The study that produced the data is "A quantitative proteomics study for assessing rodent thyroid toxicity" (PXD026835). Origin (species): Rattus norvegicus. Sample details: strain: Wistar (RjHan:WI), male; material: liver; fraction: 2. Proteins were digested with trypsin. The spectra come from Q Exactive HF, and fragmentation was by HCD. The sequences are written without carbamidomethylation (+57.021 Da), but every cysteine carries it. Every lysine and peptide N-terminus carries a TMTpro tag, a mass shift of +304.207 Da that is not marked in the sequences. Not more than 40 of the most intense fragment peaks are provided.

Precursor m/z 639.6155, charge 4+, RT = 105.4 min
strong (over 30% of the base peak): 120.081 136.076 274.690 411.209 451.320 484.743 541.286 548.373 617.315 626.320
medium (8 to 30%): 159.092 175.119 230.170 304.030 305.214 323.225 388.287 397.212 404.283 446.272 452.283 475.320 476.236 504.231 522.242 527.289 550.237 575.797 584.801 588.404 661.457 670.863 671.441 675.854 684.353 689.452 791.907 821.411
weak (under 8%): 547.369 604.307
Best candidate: ESYHFLSTVVDNVVLPK
Reliability: 0.99
Lower-ranked matches: -
Modified residues: only the fixed ones | Theoretical neutral mass: 2554.4292 Da | Mass error: +1.4 ppm | Intensity explained: 70% | Bond coverage: 9 of 16 | Source protein: Liver carboxylesterase 1F (Ces1f, Q64573) | Residues: 313-329 | Species: Rattus norvegicus | Measured neutral mass: 2554.433 Da | Residues whose order the peaks leave open: E1-Y3, T8-D11, N12-V14
Fragment matches:
y1 +K	451.320
y2 +P	548.373
y2^2	274.690
y3 +L	661.457
b3 +ESY	684.353
b4 +H	821.411
b4^2	411.209
b5^2 +F	484.743
b6^2 +L	541.286
b7^2 +S	584.801
b11^2	791.907
b7-H2O^2	575.797
b8-H2O^2	626.320
b9-H2O^2	675.854
imm(F)	120.081
imm(Y)	136.076
whole tag	305.214